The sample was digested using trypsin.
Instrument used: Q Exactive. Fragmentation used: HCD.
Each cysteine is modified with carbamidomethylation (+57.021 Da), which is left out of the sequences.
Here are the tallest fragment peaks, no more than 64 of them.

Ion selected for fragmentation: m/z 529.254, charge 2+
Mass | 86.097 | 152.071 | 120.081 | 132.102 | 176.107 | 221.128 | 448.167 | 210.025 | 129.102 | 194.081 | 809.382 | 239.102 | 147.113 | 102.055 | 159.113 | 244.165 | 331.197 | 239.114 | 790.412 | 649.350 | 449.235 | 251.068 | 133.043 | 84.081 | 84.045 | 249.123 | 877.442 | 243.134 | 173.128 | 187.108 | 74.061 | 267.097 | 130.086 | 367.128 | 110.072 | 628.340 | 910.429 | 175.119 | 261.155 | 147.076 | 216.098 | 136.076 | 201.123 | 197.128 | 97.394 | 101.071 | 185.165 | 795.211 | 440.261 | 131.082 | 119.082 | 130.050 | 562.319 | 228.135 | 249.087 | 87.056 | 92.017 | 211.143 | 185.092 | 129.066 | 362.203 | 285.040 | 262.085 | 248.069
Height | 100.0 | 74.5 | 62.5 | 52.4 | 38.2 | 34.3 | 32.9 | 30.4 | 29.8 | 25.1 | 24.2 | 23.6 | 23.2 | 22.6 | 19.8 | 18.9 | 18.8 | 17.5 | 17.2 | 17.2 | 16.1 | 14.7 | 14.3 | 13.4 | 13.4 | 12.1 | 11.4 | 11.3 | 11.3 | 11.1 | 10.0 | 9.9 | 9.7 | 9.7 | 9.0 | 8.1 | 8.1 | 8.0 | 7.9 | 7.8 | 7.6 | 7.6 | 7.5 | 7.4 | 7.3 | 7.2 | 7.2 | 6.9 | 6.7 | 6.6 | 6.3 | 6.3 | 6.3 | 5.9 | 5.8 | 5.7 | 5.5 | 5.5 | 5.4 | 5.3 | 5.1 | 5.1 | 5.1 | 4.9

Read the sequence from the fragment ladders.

The precursor sits at m/z 529.254 with charge 2+, so the neutral mass is 1056.493 Da.

From a start of water plus a proton (19.018), the y ions read from the C-terminal end:
y1 147.113: +128.095 = K
y2 261.155: +114.042 = N
y3 362.203: +101.048 = T
y4 449.235: +87.032 = S
y5 562.319: +113.084 = L/I
y6 649.350: +87.031 = S
y7 809.382: +160.032 = C(+57.02)
y8 910.429: +101.047 = T
Subtract the last y ion from the whole peptide (MH+): 147.07 = F

Peptide matched to the spectrum: FTCSLSTNK, computed mass 1056.491 Da. The masses do not tell L from I, so that choice is not read from the ladders.

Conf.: confident, 99%
Fragment matches: 74.061 [imm. T], 84.081 [imm. K-NH3], 86.097 [imm. L/I], 87.056 [imm. N], 120.081 [imm. F], 129.102 [y1-H2O], 130.086 [y1-NH3], 133.043 [imm. C(cam)], 147.113 [y1], 221.128 [a2], 249.123 [b2], 261.155 [y2], 362.203 [y3], 449.235 [y4], 562.319 [y5], 649.350 [y6], 809.382 [y7], 910.429 [y8]